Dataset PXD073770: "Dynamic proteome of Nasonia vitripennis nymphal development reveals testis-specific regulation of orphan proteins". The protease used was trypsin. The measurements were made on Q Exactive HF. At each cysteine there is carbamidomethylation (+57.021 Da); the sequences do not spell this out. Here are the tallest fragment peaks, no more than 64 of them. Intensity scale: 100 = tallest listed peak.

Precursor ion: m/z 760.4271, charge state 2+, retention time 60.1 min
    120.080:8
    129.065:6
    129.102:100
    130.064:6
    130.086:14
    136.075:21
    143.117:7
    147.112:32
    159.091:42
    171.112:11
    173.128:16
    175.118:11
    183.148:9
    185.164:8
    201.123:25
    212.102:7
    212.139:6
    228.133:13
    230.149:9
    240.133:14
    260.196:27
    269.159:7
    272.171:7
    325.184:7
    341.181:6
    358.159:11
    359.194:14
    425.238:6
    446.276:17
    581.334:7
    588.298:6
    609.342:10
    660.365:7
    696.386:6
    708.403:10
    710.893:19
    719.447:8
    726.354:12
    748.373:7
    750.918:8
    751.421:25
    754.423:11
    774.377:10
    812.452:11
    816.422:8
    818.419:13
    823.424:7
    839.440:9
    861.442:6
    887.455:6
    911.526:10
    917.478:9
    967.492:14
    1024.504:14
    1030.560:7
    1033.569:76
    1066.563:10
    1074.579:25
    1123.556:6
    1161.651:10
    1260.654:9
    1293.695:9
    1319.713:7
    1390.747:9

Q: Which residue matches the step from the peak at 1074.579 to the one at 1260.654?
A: Here the gap is 186.075, a match for tryptophan (W) with its residue mass of 186.079.

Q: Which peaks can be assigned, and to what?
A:
147.11 → y1 +K
260.20 → y2 +L
446.28 → y3 +W
609.34 → y4 +Y
708.40 → y5 +V
823.42 → y6 +D
1033.57 → y8 +PI
1161.65 → y9 +K
581.33 → y9^2+
1319.71 → y11 +GT
660.37 → y11^2+
710.89 → y12^2+ +T
201.12 → b2 +VT
359.19 → b4 +GT
812.45 → b8
911.53 → b9 +V
1074.58 → b10 +Y
1260.65 → b11 +W
129.10 → y1-18
130.09 → y1-17
240.13 → b3-18
341.18 → b4-18
173.13 → a2
230.15 → a3
751.42 → prec-18^2+
425.24 → internal-PIDV
588.30 → internal-PIDVY
774.38 → internal-PIDVYW
136.08 → imm(Y)
159.09 → imm(W)

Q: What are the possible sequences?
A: VTGTKPIDVYWLK
Match probability: 99%

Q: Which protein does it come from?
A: Titin (A0A7M7QQV0), residues 4526 to 4538 (shared; other genes: 8).

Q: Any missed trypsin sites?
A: Count: 0.

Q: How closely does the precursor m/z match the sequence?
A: Calculation gives m/z 760.4296, hence an error of -3.3 ppm.